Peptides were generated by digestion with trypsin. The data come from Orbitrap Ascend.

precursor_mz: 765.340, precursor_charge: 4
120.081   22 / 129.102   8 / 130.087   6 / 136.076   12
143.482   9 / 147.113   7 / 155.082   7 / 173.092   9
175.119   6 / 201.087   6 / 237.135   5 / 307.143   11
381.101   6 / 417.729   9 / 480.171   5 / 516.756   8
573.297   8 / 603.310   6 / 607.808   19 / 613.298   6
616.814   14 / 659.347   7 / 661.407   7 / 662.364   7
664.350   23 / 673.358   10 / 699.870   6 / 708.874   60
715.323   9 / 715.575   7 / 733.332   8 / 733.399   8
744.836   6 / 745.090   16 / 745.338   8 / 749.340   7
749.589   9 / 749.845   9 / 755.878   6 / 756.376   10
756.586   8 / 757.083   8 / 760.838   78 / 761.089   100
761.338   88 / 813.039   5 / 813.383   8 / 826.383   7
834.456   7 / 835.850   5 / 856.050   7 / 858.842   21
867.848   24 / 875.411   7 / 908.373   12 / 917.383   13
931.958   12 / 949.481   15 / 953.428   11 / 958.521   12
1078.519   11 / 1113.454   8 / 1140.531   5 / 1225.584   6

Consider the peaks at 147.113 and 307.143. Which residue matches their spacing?
The spacing comes out at 160.030. That corresponds to cysteine (C) with carbamidomethylation, residue mass 160.031.

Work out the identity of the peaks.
[(120.08, "Imm-F"), (129.10, "y1-18"), (130.09, "y1-17"), (136.08, "Imm-Y"), (147.11, "y1"), (173.09, "a2"), (201.09, "b2"), (307.14, "y2"), (417.73, "y7^2+"), (613.30, "y10^2+"), (662.36, "y5"), (715.32, "y23^4+"), (715.58, "y23^4+ M+1"), (733.40, "y6"), (749.34, "prec-64^4+"), (749.59, "prec-64^4+ M+1"), (749.85, "prec-64^4+ M+2"), (760.84, "prec-18^4+"), (761.09, "prec-17^4+"), (761.34, "prec-17^4+ M+1"), (813.04, "y20^3+"), (834.46, "y7"), (856.05, "y21^3+"), (858.84, "b14-18^2+"), (867.85, "b14^2+"), (908.37, "b15-18^2+"), (917.38, "b15^2+"), (949.48, "y8"), (953.43, "y23^3+"), (1078.52, "y9"), (1225.58, "y10")]

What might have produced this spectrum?
EAYEEHEARM[Oxidation]LEDDVFEDTANKIC[Carbamidomethyl]K
Conf.: very high
Not ruled out: none in contention